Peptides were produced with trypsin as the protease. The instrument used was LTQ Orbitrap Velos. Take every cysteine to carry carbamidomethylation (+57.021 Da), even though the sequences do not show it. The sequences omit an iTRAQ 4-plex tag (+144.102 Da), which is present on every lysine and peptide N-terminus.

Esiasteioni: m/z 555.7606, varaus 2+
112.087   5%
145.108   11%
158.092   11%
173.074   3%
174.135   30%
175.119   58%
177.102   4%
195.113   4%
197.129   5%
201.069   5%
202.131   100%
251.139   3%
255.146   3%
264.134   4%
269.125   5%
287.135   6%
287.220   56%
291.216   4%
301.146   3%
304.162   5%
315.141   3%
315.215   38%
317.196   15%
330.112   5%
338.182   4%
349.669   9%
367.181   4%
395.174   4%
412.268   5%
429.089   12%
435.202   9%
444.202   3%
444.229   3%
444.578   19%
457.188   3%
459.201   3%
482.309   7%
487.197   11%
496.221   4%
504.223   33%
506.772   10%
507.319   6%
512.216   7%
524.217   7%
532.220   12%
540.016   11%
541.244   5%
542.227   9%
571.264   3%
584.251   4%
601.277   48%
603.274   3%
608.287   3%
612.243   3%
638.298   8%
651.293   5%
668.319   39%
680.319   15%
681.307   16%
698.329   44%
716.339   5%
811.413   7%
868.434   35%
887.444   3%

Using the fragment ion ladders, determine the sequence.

With a charge of 2+, the precursor at m/z 555.7606 amounts to 1109.507 Da as a neutral molecule.

y series, C-terminal residue first, counted from water plus a proton (19.018):
y1 175.119: +156.101 = R
y2 304.162: +129.043 = E
y3 435.202: +131.040 = M
From the final y ion to the full peptide (MH+): 675.31 = a gap, left open

b series, N-terminal end first, starting from the mass of a proton (1.007):
b1 202.131: +201.124 = G with the terminal +144.10
b2 315.215: +113.084 = L/I
b3 412.268: +97.053 = P

Joining the ladders at b 412.268 and y 435.202: 264.05 = a gap, left open

What the steps support is GLP<264.05>MER; they leave the rest open. L stands for leucine or isoleucine, which have the same mass.

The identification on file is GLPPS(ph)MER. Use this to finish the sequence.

264.05 = PS(ph) (calculated 264.051)
Total: 1109.506 Da calculated, 1109.507 Da from the precursor.

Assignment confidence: almost certain, 99%
What each peak is: 112.09 imm R-NH3, 145.11 tag ion, 158.09 y1-NH3, 174.14 a1, 175.12 y1, 195.11 internal-PP, 202.13 b1, 287.14 y2-NH3, 287.22 a2, 304.16 y2, 315.22 b2, 349.67 y6-H3PO4(2+), 412.27 b3, 435.20 y3, 504.22 y4-H3PO4, 506.77 prec-H3PO4(2+), 601.28 y5-H3PO4, 698.33 y6-H3PO4, 811.41 y7-H3PO4